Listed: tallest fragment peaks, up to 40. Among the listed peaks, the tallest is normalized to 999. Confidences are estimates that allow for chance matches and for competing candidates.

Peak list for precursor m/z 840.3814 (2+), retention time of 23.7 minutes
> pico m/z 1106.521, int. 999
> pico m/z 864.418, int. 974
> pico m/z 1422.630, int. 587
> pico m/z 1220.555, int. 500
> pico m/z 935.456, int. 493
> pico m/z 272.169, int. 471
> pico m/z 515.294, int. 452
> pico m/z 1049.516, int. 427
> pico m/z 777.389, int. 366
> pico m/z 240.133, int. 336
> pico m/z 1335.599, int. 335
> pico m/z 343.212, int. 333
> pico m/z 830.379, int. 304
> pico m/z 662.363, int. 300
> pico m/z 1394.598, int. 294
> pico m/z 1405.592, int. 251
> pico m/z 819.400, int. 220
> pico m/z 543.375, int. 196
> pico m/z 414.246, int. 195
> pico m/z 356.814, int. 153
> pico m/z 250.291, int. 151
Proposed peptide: ASVSDNGNASDFTAAPR (prob. 99%)
PTMs: none
Elemental formula: C68H106N22O28
Theoretical neutral mass: 1678.7547 Da
Mass error: -3.8 ppm
Intensity explained: 84%
Cleavages seen: 13 of 16
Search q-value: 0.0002
Protein: Vesicle-associated protein 1-2 (PVA12, Q9SHC8)
Protein positions: 146-162
Order taken from the database: A1-V3, P16-R17
Assignments: 1106.521 [y11]; 864.418 [y8]; 1422.630 [y14]; 1220.555 [y12]; 935.456 [y9]; 272.169 [y2]; 515.294 [y5]; 1049.516 [y10]; 777.389 [y7]; 240.133 [b3-H2O]; 1335.599 [y13]; 343.212 [y3]; 662.363 [y6]; 1405.592 [y14-NH3]; 414.246 [y4]

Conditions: Sample species: Arabidopsis thaliana. Protease: trypsin.